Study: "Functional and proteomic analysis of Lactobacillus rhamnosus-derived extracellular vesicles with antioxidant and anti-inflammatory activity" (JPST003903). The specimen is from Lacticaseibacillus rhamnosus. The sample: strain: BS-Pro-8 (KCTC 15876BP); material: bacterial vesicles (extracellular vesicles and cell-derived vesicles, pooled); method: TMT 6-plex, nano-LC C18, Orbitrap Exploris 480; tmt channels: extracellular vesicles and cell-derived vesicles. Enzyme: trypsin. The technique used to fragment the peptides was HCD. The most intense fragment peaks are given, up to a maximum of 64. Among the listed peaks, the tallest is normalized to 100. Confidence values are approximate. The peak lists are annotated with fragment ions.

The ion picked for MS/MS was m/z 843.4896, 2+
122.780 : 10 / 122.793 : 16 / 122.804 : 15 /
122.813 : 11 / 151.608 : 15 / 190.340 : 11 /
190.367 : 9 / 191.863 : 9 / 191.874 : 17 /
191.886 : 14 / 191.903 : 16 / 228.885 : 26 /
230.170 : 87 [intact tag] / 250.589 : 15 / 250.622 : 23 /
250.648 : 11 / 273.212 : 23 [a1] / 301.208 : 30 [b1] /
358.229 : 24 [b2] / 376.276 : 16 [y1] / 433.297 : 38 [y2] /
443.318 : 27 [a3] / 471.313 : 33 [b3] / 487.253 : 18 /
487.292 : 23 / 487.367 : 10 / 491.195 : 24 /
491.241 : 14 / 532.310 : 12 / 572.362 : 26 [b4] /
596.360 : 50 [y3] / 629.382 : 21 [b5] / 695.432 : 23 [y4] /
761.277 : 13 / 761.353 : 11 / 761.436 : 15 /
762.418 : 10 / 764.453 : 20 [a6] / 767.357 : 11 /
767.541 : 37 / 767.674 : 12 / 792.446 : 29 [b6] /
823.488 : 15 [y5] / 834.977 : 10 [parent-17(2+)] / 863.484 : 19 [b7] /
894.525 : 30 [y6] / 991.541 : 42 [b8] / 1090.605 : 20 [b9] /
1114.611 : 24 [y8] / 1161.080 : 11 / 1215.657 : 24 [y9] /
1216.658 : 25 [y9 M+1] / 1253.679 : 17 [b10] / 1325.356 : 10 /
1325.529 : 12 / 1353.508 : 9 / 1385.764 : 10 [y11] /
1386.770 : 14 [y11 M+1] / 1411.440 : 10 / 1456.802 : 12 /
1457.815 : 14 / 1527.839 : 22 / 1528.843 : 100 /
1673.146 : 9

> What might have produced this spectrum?
(+229.16)-AGITGYAQVYGK(+229.16)
Probability: 99%